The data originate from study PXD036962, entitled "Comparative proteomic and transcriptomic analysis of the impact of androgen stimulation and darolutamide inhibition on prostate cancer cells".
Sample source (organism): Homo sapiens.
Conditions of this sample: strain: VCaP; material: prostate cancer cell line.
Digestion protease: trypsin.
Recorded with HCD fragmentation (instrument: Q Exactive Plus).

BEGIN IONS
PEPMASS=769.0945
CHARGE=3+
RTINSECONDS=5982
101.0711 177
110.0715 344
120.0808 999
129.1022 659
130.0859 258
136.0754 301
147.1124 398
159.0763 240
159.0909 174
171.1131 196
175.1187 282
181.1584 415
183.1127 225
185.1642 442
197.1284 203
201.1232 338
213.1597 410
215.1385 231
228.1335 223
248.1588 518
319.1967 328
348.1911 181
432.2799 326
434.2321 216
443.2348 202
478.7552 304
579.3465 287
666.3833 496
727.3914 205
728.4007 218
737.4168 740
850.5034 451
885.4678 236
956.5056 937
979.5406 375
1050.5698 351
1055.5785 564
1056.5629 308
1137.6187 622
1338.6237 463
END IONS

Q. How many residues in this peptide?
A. The peptide has 23 residues.

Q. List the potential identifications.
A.
1. VLDKDGVSAAVISAELASFLATK (99%)

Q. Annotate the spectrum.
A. 120.0808 = imm(F), 129.1022 = y1-H2O, 130.0859 = y1-NH3, 147.1124 = y1, 159.0763 = internal SA, 171.1131 = internal AV, 183.1127 = internal IS-H2O, 185.1642 = a2, 201.1232 = internal IS, 213.1597 = b2, 248.1588 = y2, 319.1967 = y3, 348.1911 = internal SFL, 432.2799 = y4, 434.2321 = b9-H2O^2+, 443.2348 = b9^2+, 478.7552 = b10^2+, 579.3465 = y5, 666.3833 = y6, 727.3914 = b7, 728.4007 = b15^2+, 737.4168 = y7, 850.5034 = y8, 885.4678 = b9, 956.5056 = b10, 979.5406 = y9, 1050.5698 = y10, 1055.5785 = b11, 1137.6187 = y11

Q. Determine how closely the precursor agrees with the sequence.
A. Theory gives m/z 769.0932; the error is then +1.7 ppm.